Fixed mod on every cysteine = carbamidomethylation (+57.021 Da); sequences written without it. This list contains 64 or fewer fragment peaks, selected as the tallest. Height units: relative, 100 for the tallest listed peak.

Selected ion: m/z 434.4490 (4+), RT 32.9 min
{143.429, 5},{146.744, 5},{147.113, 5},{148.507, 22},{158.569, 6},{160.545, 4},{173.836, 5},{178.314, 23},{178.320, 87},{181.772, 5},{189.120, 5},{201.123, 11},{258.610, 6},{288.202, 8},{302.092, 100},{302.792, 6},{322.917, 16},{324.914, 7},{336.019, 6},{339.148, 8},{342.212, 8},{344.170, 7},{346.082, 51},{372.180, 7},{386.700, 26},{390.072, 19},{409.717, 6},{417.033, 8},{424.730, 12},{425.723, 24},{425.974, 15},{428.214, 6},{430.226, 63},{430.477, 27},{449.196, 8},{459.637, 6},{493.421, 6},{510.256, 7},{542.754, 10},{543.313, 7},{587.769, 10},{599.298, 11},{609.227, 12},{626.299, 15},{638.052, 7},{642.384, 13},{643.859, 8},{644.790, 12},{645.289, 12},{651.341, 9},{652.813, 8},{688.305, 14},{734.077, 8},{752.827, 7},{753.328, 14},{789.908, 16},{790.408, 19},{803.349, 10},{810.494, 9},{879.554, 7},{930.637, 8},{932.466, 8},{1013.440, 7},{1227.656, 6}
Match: FM(ox)HCLPAFHNSETK, probability 90%
Mods: oxidation on M2 | Formula: C76H111N21O22S2 | Monoisotopic mass: 1733.7654 Da
Annotation:
{143.429, 5} [?],{146.744, 5} [?],{147.113, 5} [y1],{148.507, 22} [?],{158.569, 6} [?],{160.545, 4} [?],{173.836, 5} [?],{178.314, 23} [?],{178.320, 87} [?],{181.772, 5} [?],{189.120, 5} [?],{201.123, 11} [?],{258.610, 6} [?],{288.202, 8} [?],{302.092, 100} [?],{302.792, 6} [?],{322.917, 16} [?],{324.914, 7} [?],{336.019, 6} [?],{339.148, 8} [?],{342.212, 8} [?],{344.170, 7} [y9³⁺],{346.082, 51} [?],{372.180, 7} [?],{386.700, 26} [?],{390.072, 19} [?],{409.717, 6} [?],{417.033, 8} [?],{424.730, 12} [?],{425.723, 24} [?],{425.974, 15} [?],{428.214, 6} [?],{430.226, 63} [?],{430.477, 27} [?],{449.196, 8} [c3],{459.637, 6} [?],{493.421, 6} [?],{510.256, 7} [?],{542.754, 10} [?],{543.313, 7} [?],{587.769, 10} [c9²⁺],{599.298, 11} [?],{609.227, 12} [c4],{626.299, 15} [?],{638.052, 7} [?],{642.384, 13} [?],{643.859, 8} [?],{644.790, 12} [c10²⁺],{645.289, 12} [c10²⁺ M+1],{651.341, 9} [?],{652.813, 8} [?],{688.305, 14} [c11²⁺],{734.077, 8} [?],{752.827, 7} [c12²⁺],{753.328, 14} [?],{789.908, 16} [?],{790.408, 19} [?],{803.349, 10} [c13²⁺],{810.494, 9} [?],{879.554, 7} [?],{930.637, 8} [?],{932.466, 8} [?],{1013.440, 7} [?],{1227.656, 6} [?]

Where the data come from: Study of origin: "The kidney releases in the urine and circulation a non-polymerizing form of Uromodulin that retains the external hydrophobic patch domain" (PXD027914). The sample: organism: Homo sapiens; method: Orbitrap Fusion Lumos, trypsin digest, EThcD. Cleaved with trypsin. Tandem mass spectra were obtained by EThcD.